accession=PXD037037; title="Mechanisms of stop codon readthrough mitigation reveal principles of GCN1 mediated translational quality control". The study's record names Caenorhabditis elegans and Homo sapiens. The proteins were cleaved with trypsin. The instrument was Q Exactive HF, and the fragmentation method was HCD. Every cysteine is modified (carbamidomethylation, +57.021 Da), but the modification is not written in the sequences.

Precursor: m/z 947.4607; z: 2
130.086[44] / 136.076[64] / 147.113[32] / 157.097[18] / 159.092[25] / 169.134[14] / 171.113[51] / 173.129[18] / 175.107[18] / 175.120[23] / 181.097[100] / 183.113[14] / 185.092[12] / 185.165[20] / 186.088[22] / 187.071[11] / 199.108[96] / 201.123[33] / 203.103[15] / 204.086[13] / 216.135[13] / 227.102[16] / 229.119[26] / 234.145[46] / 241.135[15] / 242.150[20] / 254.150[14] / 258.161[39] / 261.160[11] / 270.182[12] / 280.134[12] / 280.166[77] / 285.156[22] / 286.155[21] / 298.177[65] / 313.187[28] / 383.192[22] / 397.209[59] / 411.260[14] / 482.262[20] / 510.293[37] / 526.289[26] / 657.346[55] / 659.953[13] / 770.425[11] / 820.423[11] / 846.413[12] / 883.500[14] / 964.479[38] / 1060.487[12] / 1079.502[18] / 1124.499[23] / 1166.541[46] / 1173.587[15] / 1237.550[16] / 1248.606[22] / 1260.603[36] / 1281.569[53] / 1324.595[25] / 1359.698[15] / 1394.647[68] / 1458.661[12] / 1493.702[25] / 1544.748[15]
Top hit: WVGQVSLSTLEDAM[Oxidation]EGR (0.90)
Formula: C80H128N22O29S; Precursor error: +6.9 ppm; Share of listed intensity explained: 14%; Protein's organism: Caenorhabditis elegans; Stretches of unproven order: W1-V2, G3-V5, S8-G16
Annotation: immonium W at 159.092; y1 at 175.120; a2 at 258.161; b2 at 286.155; b6 at 657.346; b7 at 770.425; y10 at 1124.499; y11-CH4SO at 1173.587; y11 at 1237.550; y12 at 1324.595